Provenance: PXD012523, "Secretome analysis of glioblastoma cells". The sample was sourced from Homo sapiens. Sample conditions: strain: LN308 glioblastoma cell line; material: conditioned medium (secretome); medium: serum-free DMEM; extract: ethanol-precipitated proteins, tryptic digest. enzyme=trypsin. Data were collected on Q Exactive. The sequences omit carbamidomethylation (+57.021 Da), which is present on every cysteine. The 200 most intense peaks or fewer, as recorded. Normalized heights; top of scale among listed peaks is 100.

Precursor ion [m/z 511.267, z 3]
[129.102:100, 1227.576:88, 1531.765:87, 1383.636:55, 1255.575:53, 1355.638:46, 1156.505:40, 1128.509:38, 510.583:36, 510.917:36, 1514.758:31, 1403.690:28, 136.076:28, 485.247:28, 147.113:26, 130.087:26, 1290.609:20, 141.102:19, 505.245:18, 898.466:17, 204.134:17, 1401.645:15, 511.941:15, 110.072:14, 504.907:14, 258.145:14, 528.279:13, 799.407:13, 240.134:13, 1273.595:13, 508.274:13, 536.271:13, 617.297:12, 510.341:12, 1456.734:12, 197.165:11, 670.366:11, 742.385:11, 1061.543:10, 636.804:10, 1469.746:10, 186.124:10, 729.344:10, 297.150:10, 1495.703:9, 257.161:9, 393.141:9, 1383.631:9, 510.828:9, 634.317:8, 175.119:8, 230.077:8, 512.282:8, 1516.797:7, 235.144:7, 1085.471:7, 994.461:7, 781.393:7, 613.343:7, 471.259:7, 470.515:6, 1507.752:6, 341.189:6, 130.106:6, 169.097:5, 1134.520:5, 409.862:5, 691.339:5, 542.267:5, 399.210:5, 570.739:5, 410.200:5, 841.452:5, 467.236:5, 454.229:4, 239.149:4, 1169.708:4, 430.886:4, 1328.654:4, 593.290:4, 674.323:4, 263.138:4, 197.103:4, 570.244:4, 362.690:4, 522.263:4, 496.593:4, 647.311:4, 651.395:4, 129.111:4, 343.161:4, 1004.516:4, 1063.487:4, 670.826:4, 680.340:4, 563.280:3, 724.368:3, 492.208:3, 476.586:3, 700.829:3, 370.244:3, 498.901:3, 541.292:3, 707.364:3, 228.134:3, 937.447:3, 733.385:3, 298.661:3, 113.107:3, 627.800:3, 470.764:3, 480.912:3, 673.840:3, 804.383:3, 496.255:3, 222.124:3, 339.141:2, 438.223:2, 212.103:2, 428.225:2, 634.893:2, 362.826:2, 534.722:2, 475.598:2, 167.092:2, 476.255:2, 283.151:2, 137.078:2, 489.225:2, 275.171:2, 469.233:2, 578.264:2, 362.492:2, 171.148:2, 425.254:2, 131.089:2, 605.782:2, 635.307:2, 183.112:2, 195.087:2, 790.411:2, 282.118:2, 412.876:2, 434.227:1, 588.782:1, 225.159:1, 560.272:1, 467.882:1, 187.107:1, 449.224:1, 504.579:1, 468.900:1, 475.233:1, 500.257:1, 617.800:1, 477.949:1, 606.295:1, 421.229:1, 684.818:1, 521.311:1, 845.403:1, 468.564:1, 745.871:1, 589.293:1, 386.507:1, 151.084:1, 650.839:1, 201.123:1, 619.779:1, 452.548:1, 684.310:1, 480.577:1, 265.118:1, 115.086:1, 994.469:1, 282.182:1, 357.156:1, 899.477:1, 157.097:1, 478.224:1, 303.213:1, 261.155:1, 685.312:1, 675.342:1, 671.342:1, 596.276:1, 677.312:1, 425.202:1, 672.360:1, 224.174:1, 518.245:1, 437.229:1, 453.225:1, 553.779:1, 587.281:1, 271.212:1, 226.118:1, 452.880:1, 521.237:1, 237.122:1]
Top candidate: not identified